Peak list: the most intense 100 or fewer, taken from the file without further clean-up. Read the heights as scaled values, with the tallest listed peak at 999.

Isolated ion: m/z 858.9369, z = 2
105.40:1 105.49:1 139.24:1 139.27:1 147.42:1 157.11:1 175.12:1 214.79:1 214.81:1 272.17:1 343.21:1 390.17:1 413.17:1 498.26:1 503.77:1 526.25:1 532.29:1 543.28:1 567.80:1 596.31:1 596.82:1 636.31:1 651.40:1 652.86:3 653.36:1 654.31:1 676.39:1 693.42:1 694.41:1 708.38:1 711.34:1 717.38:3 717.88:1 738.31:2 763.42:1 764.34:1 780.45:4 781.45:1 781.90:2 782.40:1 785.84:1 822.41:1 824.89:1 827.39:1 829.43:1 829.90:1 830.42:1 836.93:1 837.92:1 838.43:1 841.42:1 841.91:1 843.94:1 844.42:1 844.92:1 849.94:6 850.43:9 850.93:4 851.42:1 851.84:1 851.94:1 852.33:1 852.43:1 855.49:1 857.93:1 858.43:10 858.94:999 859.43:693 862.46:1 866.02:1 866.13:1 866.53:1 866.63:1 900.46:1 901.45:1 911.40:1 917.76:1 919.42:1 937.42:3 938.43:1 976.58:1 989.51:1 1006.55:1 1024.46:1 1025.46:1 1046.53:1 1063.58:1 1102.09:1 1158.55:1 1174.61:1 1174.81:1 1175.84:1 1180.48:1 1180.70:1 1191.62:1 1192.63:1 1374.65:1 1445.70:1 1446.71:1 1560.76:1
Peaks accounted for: y1 (175.12), y2 (272.17), y3 (343.21), y6 (693.42), y7 (780.45), y9 (1006.55), y9++ (503.77), y10 (1063.58), y10++ (532.29), y11++ (567.80), y12 (1191.62), y12++ (596.31), y13++ (652.86), y14++ (717.38), y15++ (781.90), y16++ (830.42), b4 (413.17), b5 (526.25), b7 (654.31), b8 (711.34), b10 (937.42), b11 (1024.46), b14 (1374.65), b15 (1445.70), y1-H2O (157.11), y6-NH3 (676.39), y7-NH3 (763.42), y9-NH3 (989.51), y10-NH3 (1046.53), y12-NH3 (1174.61), y14-H2O++ (708.38), b7-H2O (636.31), b10-H2O (919.42), a5 (498.26), parent-H2O++ (849.94), parent-NH3++ (850.43), parent++ (858.94), y12++ M+1 (596.82), y13++ M+1 (653.36), y14++ M+1 (717.88), y7 M+1 (781.45), y15++ M+1 (782.40), parent-NH3++ M+1 (850.93), parent++ M+1 (859.43), b10 M+1 (938.43), b11 M+1 (1025.46)
Peptide candidates:
1. GPEELGAGPESPPRAPR	99%
Calculated mass: 1715.8591 Da
Precursor mass error: +0.1 ppm
Share of listed intensity explained: 98%
Bonds covered: 13 of 16

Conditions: For these spectra the fragmentation method was HCD. Sample: chemically synthesised peptides.